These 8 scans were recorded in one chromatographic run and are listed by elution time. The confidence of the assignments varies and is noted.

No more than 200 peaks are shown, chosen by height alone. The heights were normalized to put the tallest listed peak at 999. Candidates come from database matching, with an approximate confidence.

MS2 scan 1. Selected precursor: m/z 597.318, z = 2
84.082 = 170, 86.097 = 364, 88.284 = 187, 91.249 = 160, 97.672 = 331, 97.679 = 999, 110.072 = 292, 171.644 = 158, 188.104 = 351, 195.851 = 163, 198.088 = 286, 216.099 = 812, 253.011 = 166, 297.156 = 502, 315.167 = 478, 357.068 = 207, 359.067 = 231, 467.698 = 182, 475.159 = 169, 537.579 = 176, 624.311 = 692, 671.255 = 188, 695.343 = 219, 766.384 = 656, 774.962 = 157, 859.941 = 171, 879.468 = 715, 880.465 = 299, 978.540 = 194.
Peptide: NTVIAAPHGEGK (good)
Modified residues: none; Calculated monoisotopic mass: 1192.6200 Da; Backbone bonds with an ion: 5 of 11; Taxon: Leishmania tarentolae; Precursor neutral mass: 1192.621 Da
Peak annotations:
84.082: imm K-NH3
86.097: imm L/I
110.072: imm H
188.104: a2
198.088: b2-H2O
216.099: b2
297.156: b3-H2O
315.167: b3
624.311: y6
695.343: y7
766.384: y8
879.468: y9
880.465: y9 iso1
978.540: y10

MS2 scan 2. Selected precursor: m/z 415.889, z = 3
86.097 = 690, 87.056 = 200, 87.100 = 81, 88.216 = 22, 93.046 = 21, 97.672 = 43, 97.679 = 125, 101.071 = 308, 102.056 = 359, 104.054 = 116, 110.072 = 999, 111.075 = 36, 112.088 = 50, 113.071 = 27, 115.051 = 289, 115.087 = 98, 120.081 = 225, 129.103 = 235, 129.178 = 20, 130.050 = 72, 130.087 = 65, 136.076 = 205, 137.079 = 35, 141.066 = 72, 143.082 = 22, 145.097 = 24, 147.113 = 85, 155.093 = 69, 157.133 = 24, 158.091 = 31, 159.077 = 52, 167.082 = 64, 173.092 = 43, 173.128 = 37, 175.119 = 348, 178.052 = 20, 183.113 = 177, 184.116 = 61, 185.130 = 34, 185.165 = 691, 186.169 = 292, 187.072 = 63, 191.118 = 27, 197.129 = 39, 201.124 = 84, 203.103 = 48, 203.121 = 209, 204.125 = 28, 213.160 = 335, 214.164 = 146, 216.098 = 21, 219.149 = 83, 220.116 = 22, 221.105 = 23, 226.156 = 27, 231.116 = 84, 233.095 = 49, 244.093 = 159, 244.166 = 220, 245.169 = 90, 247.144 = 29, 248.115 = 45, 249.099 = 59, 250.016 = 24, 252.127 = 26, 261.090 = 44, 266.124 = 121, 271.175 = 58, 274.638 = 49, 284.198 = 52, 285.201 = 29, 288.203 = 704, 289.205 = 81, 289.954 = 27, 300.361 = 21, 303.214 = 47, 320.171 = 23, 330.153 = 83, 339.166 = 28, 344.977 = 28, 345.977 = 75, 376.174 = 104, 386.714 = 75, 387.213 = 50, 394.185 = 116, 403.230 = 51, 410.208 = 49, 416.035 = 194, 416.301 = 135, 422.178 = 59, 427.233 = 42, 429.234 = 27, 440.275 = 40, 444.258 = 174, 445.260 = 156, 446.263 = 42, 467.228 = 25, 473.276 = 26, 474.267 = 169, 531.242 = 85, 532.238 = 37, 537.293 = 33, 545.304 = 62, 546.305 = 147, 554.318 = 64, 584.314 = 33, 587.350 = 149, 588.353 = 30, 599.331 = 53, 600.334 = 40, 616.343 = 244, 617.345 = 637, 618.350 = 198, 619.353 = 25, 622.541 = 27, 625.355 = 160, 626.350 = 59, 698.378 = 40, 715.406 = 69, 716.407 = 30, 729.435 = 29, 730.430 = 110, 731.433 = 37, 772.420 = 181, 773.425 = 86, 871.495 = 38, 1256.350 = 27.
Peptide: HQQHQLADLR (firm)
Modified residues: none; Calculated monoisotopic mass: 1244.6374 Da; Backbone bonds with an ion: 8 of 9; Taxon: Leishmania tarentolae; Precursor neutral mass: 1244.645 Da
Peak annotations:
86.097: imm L/I
87.100: imm L/I iso1
101.071: imm Q
110.072: imm H
111.075: imm H iso1
112.088: imm R-NH3
158.091: y1-NH3
175.119: y1
248.115: b2-H2O
249.099: b2-NH3
266.124: b2
271.175: y2-NH3
288.203: y2
289.205: y2 iso1
330.153: b5(2+)
376.174: b3-H2O
394.185: b3
403.230: y3
410.208: precursor-NH3(3+)
474.267: y4
531.242: b4
587.350: y5
588.353: y5 iso1
698.378: y6-NH3
715.406: y6
716.407: y6 iso1
Further peaks fit a co-eluting peptide: GGEMVFANHKR [z=3] - b2 115.051, b3 244.093, y2 303.214, y3 440.275, y4 554.318, y5 625.355, y6 772.420, y7 871.495

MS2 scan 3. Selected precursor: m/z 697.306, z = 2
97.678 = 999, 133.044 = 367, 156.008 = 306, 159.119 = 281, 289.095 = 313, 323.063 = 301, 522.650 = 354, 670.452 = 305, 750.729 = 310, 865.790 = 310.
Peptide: AGC[Carbamidomethyl]QQDSTELER (tentative)
Precursor neutral mass: 1392.597 Da
Peak annotations:
133.044: imm C(cam)
289.095: b3

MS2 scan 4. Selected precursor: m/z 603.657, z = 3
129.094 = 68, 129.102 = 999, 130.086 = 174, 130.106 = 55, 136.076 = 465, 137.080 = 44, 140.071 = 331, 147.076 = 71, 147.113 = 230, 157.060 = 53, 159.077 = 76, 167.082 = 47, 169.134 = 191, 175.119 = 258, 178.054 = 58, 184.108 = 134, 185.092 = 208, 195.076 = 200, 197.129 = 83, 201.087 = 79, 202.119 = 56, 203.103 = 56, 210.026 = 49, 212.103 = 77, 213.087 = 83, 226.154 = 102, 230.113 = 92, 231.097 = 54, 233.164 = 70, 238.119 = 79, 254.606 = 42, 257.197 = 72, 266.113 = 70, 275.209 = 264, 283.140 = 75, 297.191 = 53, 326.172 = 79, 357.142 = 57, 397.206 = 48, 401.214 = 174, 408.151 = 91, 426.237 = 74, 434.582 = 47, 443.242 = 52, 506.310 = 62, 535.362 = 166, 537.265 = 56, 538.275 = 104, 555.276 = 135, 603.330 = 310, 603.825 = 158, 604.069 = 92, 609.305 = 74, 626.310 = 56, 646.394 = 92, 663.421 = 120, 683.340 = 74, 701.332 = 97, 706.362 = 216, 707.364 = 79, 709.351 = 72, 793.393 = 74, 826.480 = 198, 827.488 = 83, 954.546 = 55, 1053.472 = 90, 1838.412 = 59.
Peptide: QTAPKEAEQYQFIKK (firm)
Modified residues: none; Calculated monoisotopic mass: 1807.9468 Da; Backbone bonds with an ion: 7 of 14; Taxon: Leishmania tarentolae; Precursor neutral mass: 1807.949 Da
Peak annotations:
129.102: y1-H2O
130.086: y1-NH3
130.106: y1-H2O iso1
136.076: imm Y
137.080: imm Y iso1
147.113: y1
202.119: a2
212.103: b2-H2O
213.087: b2-NH3
230.113: b2
257.197: y2-H2O
275.209: y2
283.140: b3-H2O
297.191: int. APK
426.237: int. APKE
535.362: y4
555.276: int. PKEAE
646.394: y5-NH3
663.421: y5
683.340: int. PKEAEQ
709.351: b7-NH3
826.480: y6
827.488: y6 iso1
954.546: y7
Further peaks fit a co-eluting peptide: ETGSSASGDRDVPVEMSPAHPER [z=4] - y1 175.119, b2 231.097, y3 401.214, y4 538.275, y6 706.362, y7 793.393

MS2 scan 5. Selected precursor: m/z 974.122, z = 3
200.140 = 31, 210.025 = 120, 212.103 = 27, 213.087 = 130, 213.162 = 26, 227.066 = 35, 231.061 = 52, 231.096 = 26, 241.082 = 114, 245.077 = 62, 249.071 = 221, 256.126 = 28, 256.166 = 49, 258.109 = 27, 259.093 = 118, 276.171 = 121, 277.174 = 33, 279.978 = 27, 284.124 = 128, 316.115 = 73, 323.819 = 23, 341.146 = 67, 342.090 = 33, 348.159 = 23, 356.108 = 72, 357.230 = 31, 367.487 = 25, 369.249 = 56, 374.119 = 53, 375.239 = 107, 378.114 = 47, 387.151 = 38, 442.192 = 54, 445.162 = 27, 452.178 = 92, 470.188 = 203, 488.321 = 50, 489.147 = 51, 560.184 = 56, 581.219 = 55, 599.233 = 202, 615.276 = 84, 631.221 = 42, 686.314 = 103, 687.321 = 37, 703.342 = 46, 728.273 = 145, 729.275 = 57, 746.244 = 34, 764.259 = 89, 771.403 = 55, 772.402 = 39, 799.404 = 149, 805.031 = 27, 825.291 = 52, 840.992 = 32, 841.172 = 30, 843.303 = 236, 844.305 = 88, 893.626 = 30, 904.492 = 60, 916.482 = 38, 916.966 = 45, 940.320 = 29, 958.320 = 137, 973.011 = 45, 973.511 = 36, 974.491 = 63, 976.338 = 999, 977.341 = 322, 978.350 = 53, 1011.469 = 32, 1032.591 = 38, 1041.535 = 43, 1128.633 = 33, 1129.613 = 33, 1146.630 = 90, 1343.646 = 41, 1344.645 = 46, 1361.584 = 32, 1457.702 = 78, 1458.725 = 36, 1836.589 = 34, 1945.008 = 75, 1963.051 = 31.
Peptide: FKVLNSSGAKNPPSGFEAIPDAGEEEDD (good)
Modified residues: none; Calculated monoisotopic mass: 2919.3410 Da; Backbone bonds with an ion: 11 of 27; Taxon: Leishmania tarentolae; Precursor neutral mass: 2919.344 Da
Peak annotations:
231.061: y2-H2O
249.071: y2
258.109: int. AGE
276.171: b2
277.174: b2 iso1
284.124: int. PDA
316.115: int. GEE
341.146: int. PDAG
356.108: int. EED-H2O
357.230: b3-H2O
374.119: int. EED
375.239: b3
378.114: y3
387.151: int. AGEE
470.188: int. PDAGE
488.321: b4
489.147: y4-H2O
599.233: int. PDAGEE
615.276: int. PPSGFE
746.244: y7-H2O
764.259: y7
904.492: b9
916.482: b18(2+)
958.320: y9-H2O
976.338: y9
977.341: y9 iso1
978.350: y9 iso2
1032.591: b10
1128.633: b11-H2O
1129.613: b11-NH3
1146.630: b11
1945.008: b19

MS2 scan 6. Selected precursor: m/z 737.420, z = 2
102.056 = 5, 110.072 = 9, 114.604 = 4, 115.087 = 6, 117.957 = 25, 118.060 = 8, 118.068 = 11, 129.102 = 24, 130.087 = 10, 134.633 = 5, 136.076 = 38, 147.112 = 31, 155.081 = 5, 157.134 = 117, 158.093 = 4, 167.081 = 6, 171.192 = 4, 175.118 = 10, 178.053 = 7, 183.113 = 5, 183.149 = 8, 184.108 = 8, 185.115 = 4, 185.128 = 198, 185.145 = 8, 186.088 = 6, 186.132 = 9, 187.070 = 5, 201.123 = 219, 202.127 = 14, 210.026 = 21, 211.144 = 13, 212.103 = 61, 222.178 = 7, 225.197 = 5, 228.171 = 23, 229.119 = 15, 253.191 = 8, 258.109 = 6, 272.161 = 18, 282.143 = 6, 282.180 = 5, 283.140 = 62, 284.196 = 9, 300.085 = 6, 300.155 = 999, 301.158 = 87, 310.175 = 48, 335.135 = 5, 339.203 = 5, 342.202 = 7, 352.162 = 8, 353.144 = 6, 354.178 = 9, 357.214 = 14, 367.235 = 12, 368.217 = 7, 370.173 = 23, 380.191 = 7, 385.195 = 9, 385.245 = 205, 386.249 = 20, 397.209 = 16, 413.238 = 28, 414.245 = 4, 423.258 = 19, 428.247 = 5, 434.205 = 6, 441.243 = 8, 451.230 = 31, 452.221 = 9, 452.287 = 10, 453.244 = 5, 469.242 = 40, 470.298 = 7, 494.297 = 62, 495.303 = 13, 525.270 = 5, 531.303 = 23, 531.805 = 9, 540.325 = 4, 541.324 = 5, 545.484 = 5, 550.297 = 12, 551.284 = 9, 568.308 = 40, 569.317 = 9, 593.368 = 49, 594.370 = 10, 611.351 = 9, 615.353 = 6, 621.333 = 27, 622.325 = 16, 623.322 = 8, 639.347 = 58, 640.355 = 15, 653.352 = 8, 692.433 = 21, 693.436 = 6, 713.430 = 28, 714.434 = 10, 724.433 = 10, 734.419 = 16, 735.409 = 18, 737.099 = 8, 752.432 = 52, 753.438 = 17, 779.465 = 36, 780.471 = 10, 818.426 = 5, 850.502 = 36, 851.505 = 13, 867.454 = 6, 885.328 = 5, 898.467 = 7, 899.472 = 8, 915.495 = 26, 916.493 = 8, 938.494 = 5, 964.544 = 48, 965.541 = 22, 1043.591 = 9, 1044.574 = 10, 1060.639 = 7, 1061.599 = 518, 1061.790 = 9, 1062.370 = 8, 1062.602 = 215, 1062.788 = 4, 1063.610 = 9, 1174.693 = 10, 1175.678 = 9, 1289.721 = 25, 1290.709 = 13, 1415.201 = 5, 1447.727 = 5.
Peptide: LADIPNASVVALYK (firm)
Modified residues: none; Calculated monoisotopic mass: 1472.8239 Da; Backbone bonds with an ion: 12 of 13; Taxon: Leishmania tarentolae; Precursor neutral mass: 1472.825 Da
Peak annotations:
129.102: y1-H2O
130.087: y1-NH3
136.076: imm Y
147.112: y1
157.134: a2
158.093: int. NA-CO
183.149: int. IP-CO
184.108: int. PN-CO
185.128: b2
186.088: int. NA
186.132: b2 iso1
187.070: int. AD
201.123: int. DI-CO
202.127: int. DI-CO iso1
211.144: int. IP
212.103: int. PN
229.119: int. DI
272.161: a3
282.143: b3-H2O
283.140: int. PNA
284.196: int. VAL
300.155: b3
301.158: b3 iso1
310.175: y2
357.214: int. ASVV
370.173: int. PNAS
385.245: a4
386.249: a4 iso1
397.209: int. ADIP
413.238: b4
414.245: b4 iso1
423.258: y3
469.242: int. PNASV
494.297: y4
495.303: y4 iso1
531.303: y10(2+)
531.805: y10(2+) iso1
568.308: int. PNASVV
593.368: y5
594.370: y5 iso1
692.433: y6
693.436: y6 iso1
779.465: y7
780.471: y7 iso1
850.502: y8
851.505: y8 iso1
964.544: y9
965.541: y9 iso1
1043.591: y10-H2O
1044.574: y10-NH3
1061.599: y10
1062.602: y10 iso1
1063.610: y10 iso2

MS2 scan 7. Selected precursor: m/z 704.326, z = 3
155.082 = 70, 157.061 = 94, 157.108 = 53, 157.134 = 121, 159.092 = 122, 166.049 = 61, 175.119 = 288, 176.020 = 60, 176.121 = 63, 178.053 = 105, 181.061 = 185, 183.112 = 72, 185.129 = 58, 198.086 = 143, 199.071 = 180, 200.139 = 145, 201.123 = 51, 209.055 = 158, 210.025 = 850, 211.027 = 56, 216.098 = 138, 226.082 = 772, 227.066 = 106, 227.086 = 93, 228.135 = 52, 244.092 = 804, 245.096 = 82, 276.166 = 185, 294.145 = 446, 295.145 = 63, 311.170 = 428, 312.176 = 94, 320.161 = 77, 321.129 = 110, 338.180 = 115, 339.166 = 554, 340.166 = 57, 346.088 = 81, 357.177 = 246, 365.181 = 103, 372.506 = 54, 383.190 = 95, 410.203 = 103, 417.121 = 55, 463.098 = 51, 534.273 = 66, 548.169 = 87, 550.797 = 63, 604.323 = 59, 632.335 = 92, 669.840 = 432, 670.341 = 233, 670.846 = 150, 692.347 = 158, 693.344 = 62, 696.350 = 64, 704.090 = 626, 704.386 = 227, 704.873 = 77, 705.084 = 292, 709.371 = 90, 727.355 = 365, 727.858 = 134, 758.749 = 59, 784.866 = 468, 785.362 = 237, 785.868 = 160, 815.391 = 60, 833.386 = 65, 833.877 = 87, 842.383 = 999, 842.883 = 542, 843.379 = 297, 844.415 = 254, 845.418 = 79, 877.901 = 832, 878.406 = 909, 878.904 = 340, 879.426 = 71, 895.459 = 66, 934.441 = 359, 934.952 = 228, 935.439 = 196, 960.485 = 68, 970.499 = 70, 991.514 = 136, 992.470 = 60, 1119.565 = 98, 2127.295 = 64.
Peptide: ENLADDDMAQLWGTGRYR (firm)
Modified residues: none; Calculated monoisotopic mass: 2109.9538 Da; Backbone bonds with an ion: 11 of 17; Taxon: Leishmania tarentolae; Precursor neutral mass: 2109.956 Da
Peak annotations:
157.108: y1-H2O
157.134: int. LA-CO
159.092: imm W
175.119: y1
176.121: y1 iso1
185.129: int. LA
200.139: int. NL-CO
216.098: a2
226.082: b2-H2O
227.066: b2-NH3
227.086: b2-H2O iso1
228.135: int. NL
244.092: b2
245.096: b2 iso1
338.180: y2
339.166: b3-H2O
340.166: b3-H2O iso1
346.088: int. DDD
357.177: b3
410.203: b4-H2O
534.273: y4-NH3
604.323: y10(2+)
669.840: y11(2+)
670.341: y11(2+) iso1
670.846: y11(2+) iso2
692.347: y6-NH3
693.344: y6-NH3 iso1
709.371: y6
727.355: y12(2+)
727.858: y12(2+) iso1
784.866: y13(2+)
785.362: y13(2+) iso1
785.868: y13(2+) iso2
833.386: y14-H2O(2+)
833.877: y14-NH3(2+)
842.383: y14(2+)
842.883: y14(2+) iso1
843.379: y14(2+) iso2
877.901: y15(2+)
878.406: y15(2+) iso1
878.904: y15(2+) iso2
895.459: y7
934.441: y16(2+)
991.514: y8-NH3
1119.565: y9-NH3

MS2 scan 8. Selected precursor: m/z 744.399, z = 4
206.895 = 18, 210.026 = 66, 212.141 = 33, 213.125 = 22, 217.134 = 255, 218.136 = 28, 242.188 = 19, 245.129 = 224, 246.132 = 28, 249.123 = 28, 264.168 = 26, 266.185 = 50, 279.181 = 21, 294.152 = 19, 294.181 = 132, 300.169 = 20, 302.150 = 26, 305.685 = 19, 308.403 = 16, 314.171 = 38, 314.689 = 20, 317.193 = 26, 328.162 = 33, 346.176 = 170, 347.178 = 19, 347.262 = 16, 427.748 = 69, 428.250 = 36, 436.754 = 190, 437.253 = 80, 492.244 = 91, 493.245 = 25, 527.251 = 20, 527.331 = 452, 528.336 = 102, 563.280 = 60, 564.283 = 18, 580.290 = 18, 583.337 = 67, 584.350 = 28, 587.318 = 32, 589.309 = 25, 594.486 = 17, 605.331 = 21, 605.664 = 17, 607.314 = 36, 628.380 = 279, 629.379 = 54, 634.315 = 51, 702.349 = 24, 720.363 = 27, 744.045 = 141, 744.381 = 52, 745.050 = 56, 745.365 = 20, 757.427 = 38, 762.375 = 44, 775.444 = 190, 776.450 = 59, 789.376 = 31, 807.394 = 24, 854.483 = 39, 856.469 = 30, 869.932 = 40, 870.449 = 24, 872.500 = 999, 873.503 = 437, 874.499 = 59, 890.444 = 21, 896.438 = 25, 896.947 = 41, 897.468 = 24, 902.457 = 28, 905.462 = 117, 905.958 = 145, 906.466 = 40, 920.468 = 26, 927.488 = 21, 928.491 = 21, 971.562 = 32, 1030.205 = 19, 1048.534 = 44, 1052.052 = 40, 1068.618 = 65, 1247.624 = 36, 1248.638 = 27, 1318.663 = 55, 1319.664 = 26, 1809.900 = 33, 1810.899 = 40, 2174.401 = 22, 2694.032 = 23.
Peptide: EALKYDSLQQAAKYEAPPVPFTPLAAR (firm)
Modified residues: none; Calculated monoisotopic mass: 2973.5600 Da; Backbone bonds with an ion: 17 of 26; Taxon: Leishmania tarentolae; Precursor neutral mass: 2973.567 Da
Peak annotations:
213.125: b4-NH3(2+)
217.134: int. PF-CO
218.136: int. PF-CO iso1
242.188: int. LK
245.129: int. PF
246.132: int. PF iso1
249.123: int. FT
264.168: y5(2+)
294.181: int. PPV
300.169: y3-NH3
305.685: y6-H2O(2+)
314.171: b3
314.689: y6(2+)
317.193: y3
328.162: int. QQA
346.176: int. PFT
347.178: int. PFT iso1
427.748: y8-H2O(2+)
428.250: y8-H2O(2+) iso1
436.754: y8(2+)
437.253: y8(2+) iso1
492.244: int. AKYE
493.245: int. AKYE iso1
527.331: y5
528.336: y5 iso1
580.290: b15(3+)
583.337: y11(2+)
587.318: b5-H2O
605.331: b5
628.380: y6
629.379: y6 iso1
702.349: b6-H2O
720.363: b6
757.427: y7-H2O
775.444: y7
776.450: y7 iso1
789.376: b7-H2O
807.394: b7
854.483: y8-H2O
869.932: b15(2+)
872.500: y8
873.503: y8 iso1
874.499: y8 iso2
896.438: b16-H2O(2+)
896.947: b16-NH3(2+)
902.457: b8-H2O
905.462: b16(2+)
905.958: b16(2+) iso1
906.466: b16(2+) iso2
920.468: b8
971.562: y9
1048.534: b9
1052.052: b19(2+)
1068.618: y10
1247.624: b11
1248.638: b11 iso1
1318.663: b12
1319.664: b12 iso1
1809.900: b16
1810.899: b16 iso1

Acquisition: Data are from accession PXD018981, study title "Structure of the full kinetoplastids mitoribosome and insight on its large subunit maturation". Organisms in this study: Leishmania tarentolae and Trypanosoma cruzi cruzi. Cleavage enzyme: trypsin. For these measurements the instrument was Q Exactive and fragmentation was done by HCD.